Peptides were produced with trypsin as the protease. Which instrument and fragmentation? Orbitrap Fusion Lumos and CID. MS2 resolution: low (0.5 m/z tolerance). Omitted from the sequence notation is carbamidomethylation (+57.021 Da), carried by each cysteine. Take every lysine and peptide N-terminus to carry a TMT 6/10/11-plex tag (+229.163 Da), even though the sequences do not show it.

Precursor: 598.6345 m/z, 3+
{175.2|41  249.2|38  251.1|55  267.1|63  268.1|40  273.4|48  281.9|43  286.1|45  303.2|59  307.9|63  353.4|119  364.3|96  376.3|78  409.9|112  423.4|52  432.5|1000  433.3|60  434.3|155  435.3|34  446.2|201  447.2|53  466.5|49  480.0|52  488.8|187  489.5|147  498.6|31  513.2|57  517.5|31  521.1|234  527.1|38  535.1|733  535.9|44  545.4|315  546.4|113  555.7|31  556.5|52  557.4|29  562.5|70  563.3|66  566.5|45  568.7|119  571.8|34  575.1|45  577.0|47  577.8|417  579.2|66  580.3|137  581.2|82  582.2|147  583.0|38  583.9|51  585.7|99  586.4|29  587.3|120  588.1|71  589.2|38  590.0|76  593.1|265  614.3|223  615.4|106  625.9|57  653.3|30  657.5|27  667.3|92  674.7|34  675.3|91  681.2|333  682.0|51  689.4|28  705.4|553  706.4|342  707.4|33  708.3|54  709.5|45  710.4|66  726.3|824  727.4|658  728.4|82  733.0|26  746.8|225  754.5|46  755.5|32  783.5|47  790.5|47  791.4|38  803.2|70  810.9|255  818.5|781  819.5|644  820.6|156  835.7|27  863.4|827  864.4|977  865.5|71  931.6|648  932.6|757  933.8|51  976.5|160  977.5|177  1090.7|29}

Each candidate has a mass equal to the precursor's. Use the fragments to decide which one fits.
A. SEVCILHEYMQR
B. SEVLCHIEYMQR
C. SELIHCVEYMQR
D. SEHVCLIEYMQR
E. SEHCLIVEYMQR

SEVCILHEYMQR, listed as A.

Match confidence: confident, 99%
Fragment ions:
175.2,y1
303.2,y2
434.3,y3
726.3,y5
863.4,y6
432.5,y6++
976.5,y7
488.8,y7++
446.2,b2
705.4,b4
353.4,b4++
818.5,b5
409.9,b5++
931.6,b6
535.1,b7++
681.2,b9++
746.8,b10++
580.3,y4-NH3
708.3,y5-H2O
545.4,b3 or y8++
435.3,y3 13C
447.2,b2 13C